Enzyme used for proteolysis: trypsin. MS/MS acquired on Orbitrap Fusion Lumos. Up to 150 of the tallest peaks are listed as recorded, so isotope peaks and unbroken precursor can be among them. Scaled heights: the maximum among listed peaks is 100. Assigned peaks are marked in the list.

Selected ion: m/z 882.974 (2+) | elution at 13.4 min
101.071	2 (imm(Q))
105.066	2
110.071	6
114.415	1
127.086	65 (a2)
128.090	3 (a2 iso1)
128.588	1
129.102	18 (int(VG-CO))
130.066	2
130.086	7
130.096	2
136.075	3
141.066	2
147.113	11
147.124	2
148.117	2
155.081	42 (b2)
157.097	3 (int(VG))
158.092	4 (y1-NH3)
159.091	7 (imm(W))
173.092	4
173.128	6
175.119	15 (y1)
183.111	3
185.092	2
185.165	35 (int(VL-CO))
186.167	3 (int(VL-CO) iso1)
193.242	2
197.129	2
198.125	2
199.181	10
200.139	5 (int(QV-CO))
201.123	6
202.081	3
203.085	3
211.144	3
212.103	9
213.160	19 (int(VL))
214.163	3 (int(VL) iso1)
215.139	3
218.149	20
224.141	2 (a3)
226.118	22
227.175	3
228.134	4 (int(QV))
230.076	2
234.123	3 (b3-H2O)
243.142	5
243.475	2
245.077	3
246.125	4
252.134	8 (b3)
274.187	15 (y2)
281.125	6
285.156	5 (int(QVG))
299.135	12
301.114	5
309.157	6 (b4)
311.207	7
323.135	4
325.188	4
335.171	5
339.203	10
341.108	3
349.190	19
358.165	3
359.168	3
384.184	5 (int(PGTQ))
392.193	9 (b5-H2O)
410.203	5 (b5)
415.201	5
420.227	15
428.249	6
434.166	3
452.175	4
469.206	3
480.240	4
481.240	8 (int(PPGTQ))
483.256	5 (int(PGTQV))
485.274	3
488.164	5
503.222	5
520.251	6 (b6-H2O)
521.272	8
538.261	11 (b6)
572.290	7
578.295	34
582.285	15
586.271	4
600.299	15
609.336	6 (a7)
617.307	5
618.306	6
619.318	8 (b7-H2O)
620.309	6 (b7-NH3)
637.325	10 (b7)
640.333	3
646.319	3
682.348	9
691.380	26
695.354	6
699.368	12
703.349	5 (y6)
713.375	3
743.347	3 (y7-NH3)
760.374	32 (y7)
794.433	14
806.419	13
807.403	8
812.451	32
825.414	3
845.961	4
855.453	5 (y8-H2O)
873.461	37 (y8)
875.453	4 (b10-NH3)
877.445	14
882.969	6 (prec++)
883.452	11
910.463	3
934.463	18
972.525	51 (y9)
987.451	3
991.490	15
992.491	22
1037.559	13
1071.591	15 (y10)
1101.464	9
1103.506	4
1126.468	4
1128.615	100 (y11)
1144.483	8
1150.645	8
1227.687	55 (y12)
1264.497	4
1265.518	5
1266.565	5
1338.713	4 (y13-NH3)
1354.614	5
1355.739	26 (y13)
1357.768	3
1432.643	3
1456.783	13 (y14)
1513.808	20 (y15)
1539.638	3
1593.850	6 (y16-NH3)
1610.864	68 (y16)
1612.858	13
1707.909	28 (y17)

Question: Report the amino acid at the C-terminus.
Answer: Arginine, symbol R.

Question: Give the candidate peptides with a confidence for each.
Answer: GPPGTQVGVVLGGGWEVR, 0.99

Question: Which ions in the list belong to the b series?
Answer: b2, b3, b4, b5, b6 and b7.

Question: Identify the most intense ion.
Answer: m/z 1128.615 corresponds to y11, i.e. the last 11 residues (GVVLGGGWEVR), charge 1+.